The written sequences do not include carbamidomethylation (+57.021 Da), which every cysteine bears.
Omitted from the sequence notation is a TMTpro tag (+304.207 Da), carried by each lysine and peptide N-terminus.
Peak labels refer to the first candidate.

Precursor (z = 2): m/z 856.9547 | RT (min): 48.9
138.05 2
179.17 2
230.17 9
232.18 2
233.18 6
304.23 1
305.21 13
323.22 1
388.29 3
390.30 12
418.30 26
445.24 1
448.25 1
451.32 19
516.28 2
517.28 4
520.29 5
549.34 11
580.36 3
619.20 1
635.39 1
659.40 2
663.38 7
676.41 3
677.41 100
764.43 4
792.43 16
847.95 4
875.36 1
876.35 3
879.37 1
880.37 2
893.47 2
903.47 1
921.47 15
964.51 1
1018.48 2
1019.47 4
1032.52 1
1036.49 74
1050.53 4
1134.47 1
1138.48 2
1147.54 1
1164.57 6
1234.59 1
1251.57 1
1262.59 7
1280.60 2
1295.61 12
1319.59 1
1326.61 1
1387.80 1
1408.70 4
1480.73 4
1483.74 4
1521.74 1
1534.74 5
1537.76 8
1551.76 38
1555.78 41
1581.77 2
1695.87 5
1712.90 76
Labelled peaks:
y1+	451.32
y2+	580.36
y3+	677.41
y6+	1050.53
y7+	1164.57
y8+	1295.61
b1+	418.30
b2+	549.34
b3+	663.38
b5+	921.47
b6+	1036.49
b8+	1262.59
y3-H2O+	659.40
y6-H2O+	1032.52
y7-NH3+	1147.54
b6-H2O+	1018.48
b6-NH3+	1019.47
a1+	390.30
a3+	635.39
a5+	893.47
a8+	1234.59
precursor-H2O++	847.95
precursor+	1712.90
tag ion	305.21
Likeliest peptide: IMNEEDPEK
Confidence: near certain
Molecular formula: C61[13C]14H123N13[15N]4O25S | Precursor error: +0.0 ppm | Share of listed intensity explained: 67% | Protein match: PAT complex subunit CCDC47 (Ccdc47, Q5U2X6) | Location: 444-452 | Protein's organism: Rattus norvegicus | Observed mass: 1711.895 Da

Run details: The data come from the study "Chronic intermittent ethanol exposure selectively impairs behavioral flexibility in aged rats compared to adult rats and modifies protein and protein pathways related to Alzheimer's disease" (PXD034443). Derived from Rattus norvegicus. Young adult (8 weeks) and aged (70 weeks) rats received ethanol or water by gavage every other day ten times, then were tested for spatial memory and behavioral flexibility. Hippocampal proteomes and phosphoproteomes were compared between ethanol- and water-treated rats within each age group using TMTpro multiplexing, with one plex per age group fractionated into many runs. Proteins were digested with trypsin. The peptides were measured on Q Exactive HF.